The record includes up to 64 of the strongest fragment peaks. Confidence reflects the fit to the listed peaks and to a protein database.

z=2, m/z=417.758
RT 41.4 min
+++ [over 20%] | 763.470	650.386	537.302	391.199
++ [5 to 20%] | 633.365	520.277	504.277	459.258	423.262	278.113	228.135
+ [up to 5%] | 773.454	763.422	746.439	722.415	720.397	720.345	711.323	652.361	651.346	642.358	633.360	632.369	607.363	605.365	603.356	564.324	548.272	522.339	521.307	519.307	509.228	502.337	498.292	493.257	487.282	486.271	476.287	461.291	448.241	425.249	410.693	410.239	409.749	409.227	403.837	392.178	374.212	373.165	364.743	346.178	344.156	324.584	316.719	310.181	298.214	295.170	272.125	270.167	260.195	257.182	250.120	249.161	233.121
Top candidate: ALLNYLK
Reliability: 0.99
Alternative assignments: none
Formula: C40H67N9O10; Calculated mass: 833.5011 Da; Backbone bonds with an ion: 5 of 6; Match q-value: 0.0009; Protein match: Small ribosomal subunit protein uS15 (rpsO, A0A076IW12); Residues: 65-71; Taxon: Phocaeicola dorei
Explained peaks:
ion	m/z
internal LN	228.135
internal NY-CO	250.120
y2	260.195
internal NY	278.113
b3	298.214
internal LNY	391.199
y3	423.262
internal LLNY	504.277
y4-NH3	520.277
y4	537.302
y5-NH3	633.360
y5	650.386
y6-NH3	746.439
y6	763.470

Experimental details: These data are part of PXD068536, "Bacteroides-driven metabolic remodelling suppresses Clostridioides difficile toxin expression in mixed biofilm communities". The analysed material came from Phocaeicola dorei CL02T00C15. Peptides were produced with trypsin as the protease. Instrument of acquisition: timsTOF Pro.